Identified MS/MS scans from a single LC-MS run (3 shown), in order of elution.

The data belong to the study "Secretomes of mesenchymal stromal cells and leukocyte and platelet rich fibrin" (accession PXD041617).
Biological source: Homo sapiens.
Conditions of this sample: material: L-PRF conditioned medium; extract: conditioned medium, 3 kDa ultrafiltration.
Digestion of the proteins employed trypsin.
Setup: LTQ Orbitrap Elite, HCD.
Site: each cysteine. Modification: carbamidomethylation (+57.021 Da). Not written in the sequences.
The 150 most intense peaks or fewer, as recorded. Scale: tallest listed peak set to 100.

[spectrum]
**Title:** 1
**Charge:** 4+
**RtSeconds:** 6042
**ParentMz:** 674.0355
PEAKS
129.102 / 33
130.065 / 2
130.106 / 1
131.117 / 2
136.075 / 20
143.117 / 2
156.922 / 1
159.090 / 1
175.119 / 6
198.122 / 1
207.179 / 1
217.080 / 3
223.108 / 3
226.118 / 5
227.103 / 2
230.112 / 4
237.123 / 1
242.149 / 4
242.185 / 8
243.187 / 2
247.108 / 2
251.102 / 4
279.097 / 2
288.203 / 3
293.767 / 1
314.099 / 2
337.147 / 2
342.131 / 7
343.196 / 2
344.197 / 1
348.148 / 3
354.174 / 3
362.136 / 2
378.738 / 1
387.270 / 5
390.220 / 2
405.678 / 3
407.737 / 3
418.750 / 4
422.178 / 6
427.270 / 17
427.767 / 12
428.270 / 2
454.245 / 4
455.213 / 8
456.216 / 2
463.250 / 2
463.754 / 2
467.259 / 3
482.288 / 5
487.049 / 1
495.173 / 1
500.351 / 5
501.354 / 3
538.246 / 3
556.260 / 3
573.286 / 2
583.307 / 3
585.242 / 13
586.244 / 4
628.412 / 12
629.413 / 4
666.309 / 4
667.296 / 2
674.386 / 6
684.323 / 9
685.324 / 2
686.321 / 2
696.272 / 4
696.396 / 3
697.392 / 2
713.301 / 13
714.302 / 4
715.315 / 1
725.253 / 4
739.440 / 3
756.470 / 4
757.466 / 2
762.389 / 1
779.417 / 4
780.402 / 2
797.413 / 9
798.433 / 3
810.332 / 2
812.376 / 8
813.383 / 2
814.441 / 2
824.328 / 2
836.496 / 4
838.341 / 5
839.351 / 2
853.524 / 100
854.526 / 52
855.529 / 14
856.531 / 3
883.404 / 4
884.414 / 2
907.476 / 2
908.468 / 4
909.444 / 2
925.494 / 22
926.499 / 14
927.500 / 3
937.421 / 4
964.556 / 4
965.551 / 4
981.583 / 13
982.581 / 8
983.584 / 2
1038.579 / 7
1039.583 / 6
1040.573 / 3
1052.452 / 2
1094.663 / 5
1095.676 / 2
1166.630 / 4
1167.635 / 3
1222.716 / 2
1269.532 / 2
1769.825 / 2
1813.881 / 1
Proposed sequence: GNDDHWIVDTDYDTYAVQYSCR
Confidence: almost certain, 99%
Mass error: -0.3 ppm
Backbone bonds with an ion: 11 of 21
Protein's organism: Homo sapiens
Assignments: 136.075 -> Y immonium | 159.090 -> W immonium | 175.119 -> y1 | 348.148 -> y5-H2O^2 | 422.178 -> y3 | 585.242 -> y4 | 586.244 -> y4 iso1 | 696.272 -> y5-NH3 | 713.301 -> y5 | 714.302 -> y5 iso1 | 725.253 -> b6 | 812.376 -> y6 | 813.383 -> y6 iso1 | 824.328 -> b14^2 | 838.341 -> b7 | 839.351 -> b7 iso1 | 883.404 -> y7 | 884.414 -> y7 iso1 | 937.421 -> b8 | 1052.452 -> b9
Probable second peptide in the scan: LKPEDITQIQPQQLVLR (3+), giving 242.185 -> b2 | 288.203 -> y2 | 387.270 -> y3 | 500.351 -> y4 | 583.307 -> b5 | 628.412 -> y5 | 756.470 -> y6 | 853.524 -> y7 | 925.494 -> b8 | 981.583 -> y8 | 1038.579 -> b9 | 1094.663 -> y9 | 1166.630 -> b10 | 1222.716 -> y10

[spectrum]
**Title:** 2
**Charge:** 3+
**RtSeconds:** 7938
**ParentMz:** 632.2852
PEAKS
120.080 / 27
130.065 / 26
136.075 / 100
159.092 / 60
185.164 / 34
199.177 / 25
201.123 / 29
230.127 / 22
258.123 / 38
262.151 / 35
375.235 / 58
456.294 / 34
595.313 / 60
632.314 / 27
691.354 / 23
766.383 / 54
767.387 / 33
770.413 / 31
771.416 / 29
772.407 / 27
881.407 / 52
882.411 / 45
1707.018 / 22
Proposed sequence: WAFSMYDLDGNGYISR
Confidence: highly likely, 90%
Mass error: -1.0 ppm
Backbone bonds with an ion: 6 of 15
Assignments: 120.080 -> F immonium | 136.075 -> Y immonium | 159.092 -> W immonium | 201.123 -> int. IS | 230.127 -> a2 | 258.123 -> b2 | 262.151 -> y2 | 375.235 -> y3 | 595.313 -> y5 | 691.354 -> y6-H2O | 766.383 -> y7 | 767.387 -> y7 iso1 | 881.407 -> y8 | 882.411 -> y8 iso1

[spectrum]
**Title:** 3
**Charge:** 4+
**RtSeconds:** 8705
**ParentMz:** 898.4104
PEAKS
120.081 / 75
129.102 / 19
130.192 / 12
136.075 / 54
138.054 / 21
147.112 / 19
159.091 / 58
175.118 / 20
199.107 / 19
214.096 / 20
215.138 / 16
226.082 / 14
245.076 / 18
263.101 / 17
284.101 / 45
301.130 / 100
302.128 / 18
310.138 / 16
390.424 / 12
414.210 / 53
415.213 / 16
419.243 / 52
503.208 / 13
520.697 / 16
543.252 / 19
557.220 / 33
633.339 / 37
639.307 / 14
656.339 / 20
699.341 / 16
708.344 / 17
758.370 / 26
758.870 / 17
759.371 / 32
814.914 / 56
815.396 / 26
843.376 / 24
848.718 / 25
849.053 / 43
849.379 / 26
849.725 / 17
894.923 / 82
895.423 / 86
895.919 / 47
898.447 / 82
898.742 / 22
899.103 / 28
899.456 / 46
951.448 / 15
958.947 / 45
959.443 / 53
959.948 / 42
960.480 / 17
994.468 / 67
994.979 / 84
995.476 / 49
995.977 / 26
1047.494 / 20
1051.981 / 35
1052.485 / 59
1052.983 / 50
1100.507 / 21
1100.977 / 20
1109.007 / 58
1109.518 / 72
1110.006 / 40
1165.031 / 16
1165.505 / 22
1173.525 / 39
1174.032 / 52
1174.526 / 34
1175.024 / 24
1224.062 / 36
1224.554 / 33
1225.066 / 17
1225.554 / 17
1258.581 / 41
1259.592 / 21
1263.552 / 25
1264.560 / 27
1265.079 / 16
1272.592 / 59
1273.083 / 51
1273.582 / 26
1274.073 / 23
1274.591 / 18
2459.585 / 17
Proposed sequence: WNILEFDEPTENDAQCLTRPYYSDVDIMR
Confidence: almost certain, 99%
Mass error: -0.1 ppm
Backbone bonds with an ion: 17 of 28
Protein's organism: Homo sapiens
Assignments: 120.081 -> F immonium | 136.075 -> Y immonium | 159.091 -> W immonium | 175.118 -> y1 | 199.107 -> int. PT | 215.138 -> int. LT | 245.076 -> int. DE | 263.101 -> int. FD | 284.101 -> b2-NH3 | 301.130 -> b2 | 414.210 -> b3 | 415.213 -> b3 iso1 | 419.243 -> y3 | 557.220 -> int. PTEND | 633.339 -> y5 | 639.307 -> b5-NH3 | 656.339 -> b5 | 699.341 -> y11-NH3^2 | 758.370 -> y12^2 | 758.870 -> y12^2 iso1 | 814.914 -> y13^2 | 848.718 -> y21^3 | 849.053 -> y21^3 iso1 | 894.923 -> y14^2 | 895.423 -> y14^2 iso1 | 895.919 -> y14^2 iso2 | 958.947 -> y15^2 | 959.443 -> y15^2 iso1 | 959.948 -> y15^2 iso2 | 994.468 -> y16^2 | 1047.494 -> b8 | 1051.981 -> y17^2 | 1052.485 -> y17^2 iso1 | 1052.983 -> y17^2 iso2 | 1100.507 -> y18-NH3^2 | 1109.007 -> y18^2 | 1109.518 -> y18^2 iso1 | 1165.031 -> y19-NH3^2 | 1173.525 -> y19^2 | 1174.032 -> y19^2 iso1 | 1174.526 -> y19^2 iso2 | 1175.024 -> y19^2 iso3 | 1224.062 -> y20^2 | 1224.554 -> y20^2 iso1 | 1225.066 -> y20^2 iso2 | 1258.581 -> y10 | 1259.592 -> y10 iso1 | 1263.552 -> y21-H2O^2 | 1272.592 -> y21^2 | 1273.083 -> y21^2 iso1 | 1273.582 -> y21^2 iso2 | 1274.073 -> y21^2 iso3